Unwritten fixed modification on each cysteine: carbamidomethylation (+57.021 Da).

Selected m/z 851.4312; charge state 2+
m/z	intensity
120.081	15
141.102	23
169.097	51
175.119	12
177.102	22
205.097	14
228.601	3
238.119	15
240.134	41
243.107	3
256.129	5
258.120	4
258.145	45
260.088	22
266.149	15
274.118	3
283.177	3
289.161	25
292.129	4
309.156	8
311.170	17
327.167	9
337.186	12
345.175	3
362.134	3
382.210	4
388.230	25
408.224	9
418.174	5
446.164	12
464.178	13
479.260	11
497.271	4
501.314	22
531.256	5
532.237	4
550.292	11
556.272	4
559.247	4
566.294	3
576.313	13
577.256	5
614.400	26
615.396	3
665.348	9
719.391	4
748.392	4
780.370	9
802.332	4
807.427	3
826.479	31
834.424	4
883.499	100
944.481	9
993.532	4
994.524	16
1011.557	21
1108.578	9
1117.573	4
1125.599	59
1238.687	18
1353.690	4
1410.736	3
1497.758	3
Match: GFSGDINQGPDLLVNR [confident]
Chemical formula: C73H116N22O25
Precursor mass error: -0.2 ppm
Intensity explained: 56%
Order not shown by the fragments: G1-F2, G4-D5, P10-D11
Matched peaks: F immonium 120.081, y1 175.119, a2 177.102, b2 205.097, int(NQ) 243.107, int(SGD) 260.088, b3-H2O 274.118, y2 289.161, b3 292.129, y3 388.230, b5-H2O 446.164, b5 464.178, y9-H2O++ 497.271, y4 501.314, b6-H2O 559.247, b6 577.256, y5 614.400, b8-NH3 802.332, y7 826.479, y8 883.499, y9-NH3 994.524, y9 1011.557, y10-NH3 1108.578, y10 1125.599, y11 1238.687, y13 1410.736, y14 1497.758

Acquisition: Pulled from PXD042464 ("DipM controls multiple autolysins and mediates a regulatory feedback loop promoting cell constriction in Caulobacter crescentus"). Source organism: Caulobacter vibrioides. enzyme=trypsin. How were the spectra acquired? On Q Exactive Plus, using HCD.